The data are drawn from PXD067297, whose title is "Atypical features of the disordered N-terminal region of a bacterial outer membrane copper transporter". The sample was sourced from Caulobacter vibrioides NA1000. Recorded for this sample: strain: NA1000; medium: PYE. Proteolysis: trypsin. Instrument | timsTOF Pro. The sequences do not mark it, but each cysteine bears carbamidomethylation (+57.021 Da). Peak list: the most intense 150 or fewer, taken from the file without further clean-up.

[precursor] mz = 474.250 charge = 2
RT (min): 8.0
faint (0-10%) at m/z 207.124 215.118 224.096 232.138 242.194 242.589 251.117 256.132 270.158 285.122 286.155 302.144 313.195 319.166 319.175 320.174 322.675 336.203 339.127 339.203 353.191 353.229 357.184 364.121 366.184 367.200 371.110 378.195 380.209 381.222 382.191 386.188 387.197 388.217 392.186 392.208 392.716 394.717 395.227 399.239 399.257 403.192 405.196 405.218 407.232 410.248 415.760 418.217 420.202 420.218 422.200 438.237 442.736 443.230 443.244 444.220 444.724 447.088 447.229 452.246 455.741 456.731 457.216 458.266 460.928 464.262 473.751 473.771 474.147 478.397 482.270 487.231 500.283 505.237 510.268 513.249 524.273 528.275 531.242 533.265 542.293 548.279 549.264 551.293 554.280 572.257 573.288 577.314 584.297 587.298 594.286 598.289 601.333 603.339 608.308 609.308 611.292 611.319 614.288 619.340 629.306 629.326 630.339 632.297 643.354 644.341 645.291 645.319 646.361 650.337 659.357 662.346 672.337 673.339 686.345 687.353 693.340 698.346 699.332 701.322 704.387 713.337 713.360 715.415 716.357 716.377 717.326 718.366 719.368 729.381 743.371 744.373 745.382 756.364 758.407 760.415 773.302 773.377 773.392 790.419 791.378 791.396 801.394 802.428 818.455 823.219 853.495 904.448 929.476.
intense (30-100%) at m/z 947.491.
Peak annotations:
y2 +GR	232.14
y3 +S	319.18
y4 +T	420.22
y5 +E	549.26
y6 +L	662.35
y7 +R	818.46
b2 +ER	286.16
b3 +L	399.24
b4 +E	528.28
b5 +T	629.33
b6 +S	716.36
b7 +G	773.38
b7(2+)	387.20
y3-NH3	302.14
y4-NH3	403.19
y5-H2O	531.24
y6-H2O	644.34
y6-NH3	645.32
y6-H2O(2+)	322.68
b3-H2O	381.22
b4-H2O	510.27
b4-NH3(2+)	256.13
b5-H2O	611.32
b6-H2O	698.35
b6-NH3	699.33
b7-NH3	756.36
a4	500.28
a5	601.33
a7	745.38
prec	947.49
Best candidate: ERLETSGR
Confidence: almost certain
Modified residues: none | Formula: C37H66N14O15 | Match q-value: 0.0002 | Organism: Caulobacter vibrioides | Measured neutral mass: 946.485 Da | Residues the ladder does not order: none